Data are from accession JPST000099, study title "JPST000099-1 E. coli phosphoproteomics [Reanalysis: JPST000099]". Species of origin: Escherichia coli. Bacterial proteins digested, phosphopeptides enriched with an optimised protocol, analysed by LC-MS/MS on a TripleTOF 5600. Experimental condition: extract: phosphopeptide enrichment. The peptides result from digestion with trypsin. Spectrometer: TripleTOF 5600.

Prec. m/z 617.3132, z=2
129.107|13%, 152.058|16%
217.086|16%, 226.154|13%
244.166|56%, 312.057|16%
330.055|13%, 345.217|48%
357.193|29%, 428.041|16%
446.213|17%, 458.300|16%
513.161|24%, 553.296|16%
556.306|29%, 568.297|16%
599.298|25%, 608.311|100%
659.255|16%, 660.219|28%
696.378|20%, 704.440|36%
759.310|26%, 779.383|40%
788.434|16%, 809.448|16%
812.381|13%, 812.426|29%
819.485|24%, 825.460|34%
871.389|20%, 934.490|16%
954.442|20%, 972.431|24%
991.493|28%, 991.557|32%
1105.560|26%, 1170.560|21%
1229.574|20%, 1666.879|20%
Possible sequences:
1. QNGDDFVLTPK	99%
Elemental formula: C54H84N14O19 | Precursor error: +6.6 ppm | From protein: Outer-membrane lipoprotein carrier protein (lolA, P61318) | Location: 129-139 | Precursor neutral mass: 1232.612 Da
Fragment matches: y2 244.166, y3 345.217, y4 458.300, b5-NH3 513.161, prec-H2O²⁺ 608.311, b6-H2O 659.255, b6-NH3 660.219, y6 704.440, b7-NH3 759.310, b8-H2O 871.389, y8 934.490, b9-H2O 972.431, y10 1105.560